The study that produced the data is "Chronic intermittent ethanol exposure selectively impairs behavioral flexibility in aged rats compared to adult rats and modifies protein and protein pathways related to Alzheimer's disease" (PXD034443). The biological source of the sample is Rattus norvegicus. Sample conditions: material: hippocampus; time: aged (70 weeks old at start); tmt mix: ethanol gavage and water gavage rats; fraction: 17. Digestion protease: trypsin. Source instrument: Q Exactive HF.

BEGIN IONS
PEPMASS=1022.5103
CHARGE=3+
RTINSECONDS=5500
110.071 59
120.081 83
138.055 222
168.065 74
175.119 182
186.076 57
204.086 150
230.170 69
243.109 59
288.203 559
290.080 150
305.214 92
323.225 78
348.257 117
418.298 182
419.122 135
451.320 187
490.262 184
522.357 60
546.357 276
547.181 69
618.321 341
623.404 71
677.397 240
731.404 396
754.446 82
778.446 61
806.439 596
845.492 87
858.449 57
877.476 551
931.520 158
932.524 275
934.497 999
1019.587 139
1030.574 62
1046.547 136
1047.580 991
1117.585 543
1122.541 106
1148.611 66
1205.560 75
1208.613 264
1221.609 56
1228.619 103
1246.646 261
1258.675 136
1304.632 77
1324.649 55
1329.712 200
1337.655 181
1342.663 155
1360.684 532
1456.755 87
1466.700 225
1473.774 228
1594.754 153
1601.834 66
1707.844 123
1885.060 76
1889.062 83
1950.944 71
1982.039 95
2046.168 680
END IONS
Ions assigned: 175.119 is y1 +R | 288.203 is y2 +I | 490.262 is y4 +SD | 618.321 is y5 +Q | 731.404 is y6 +L | 931.520 is y8 +SL | 1046.547 is y9 +D | 1117.585 is y10 +A | 418.298 is b1 +(tmtpro)-L | 546.357 is b2 +Q | 677.397 is b3 +M | 806.439 is b4 +E | 877.476 is b5 +A | 934.497 is b6 +G | 1047.580 is b7 +L | 1228.619 is y11-NH3 | 1342.663 is y12-NH3 | 778.446 is a4 | 1019.587 is a7 | 243.109 is internal NQ | 290.080 is internal C(cam)E | 419.122 is internal C(cam)EE | 547.181 is internal C(cam)EEQ | 305.214 is tag ion
Top hit: (tmtpro)-LQMEAGLC(cam)EEQLNQADSLLQSDIR
Est. probability: 99%
Modifications: a TMTpro tag on the N-terminus and carbamidomethylation on C8
Bonds covered: 15 of 23
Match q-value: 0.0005
Order taken from the database: C8-Q14, S17-L18, S21-D22